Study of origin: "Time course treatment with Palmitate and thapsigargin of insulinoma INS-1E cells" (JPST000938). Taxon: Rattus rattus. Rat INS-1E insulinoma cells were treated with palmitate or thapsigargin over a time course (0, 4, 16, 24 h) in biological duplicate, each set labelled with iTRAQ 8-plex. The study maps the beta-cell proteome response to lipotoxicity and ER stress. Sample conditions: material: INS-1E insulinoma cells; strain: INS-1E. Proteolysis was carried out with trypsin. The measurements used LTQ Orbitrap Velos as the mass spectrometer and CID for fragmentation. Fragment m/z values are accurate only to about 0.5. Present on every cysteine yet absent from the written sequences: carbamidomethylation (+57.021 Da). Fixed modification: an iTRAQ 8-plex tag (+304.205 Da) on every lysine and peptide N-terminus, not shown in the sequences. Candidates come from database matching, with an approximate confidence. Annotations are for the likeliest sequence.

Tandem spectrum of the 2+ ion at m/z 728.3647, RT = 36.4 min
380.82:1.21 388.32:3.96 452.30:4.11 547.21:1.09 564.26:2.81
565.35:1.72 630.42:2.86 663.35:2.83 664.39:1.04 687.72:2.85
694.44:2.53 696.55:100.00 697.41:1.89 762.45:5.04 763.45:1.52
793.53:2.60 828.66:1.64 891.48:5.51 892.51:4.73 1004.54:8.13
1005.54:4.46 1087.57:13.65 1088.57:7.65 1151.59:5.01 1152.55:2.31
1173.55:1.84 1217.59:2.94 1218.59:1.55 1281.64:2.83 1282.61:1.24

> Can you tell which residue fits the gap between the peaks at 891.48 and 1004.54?
Gap: 113.06 | Match: leucine or isoleucine (L/I) | Residue mass: 113.08

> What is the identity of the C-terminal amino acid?
Arginine, R.

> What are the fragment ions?
564.26 y4+, 663.35 y5+, 762.45 y6+, 891.48 y7+, 1004.54 y8+, 452.30 b1+, 694.44 b3+, 793.53 b4+, 1281.64 b8+, 664.39 y5+ M+1, 763.45 y6+ M+1, 1005.54 y8+ M+1, 1282.61 b8+ M+1

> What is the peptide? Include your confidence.
M(+15.99)IEVVCNDR
Confidence: very high, 99%

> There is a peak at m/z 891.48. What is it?
The peak at m/z 891.48 is assigned to y7+, which represents the last 7 residues (EVVCNDR), charge 1+.

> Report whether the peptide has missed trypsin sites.
None.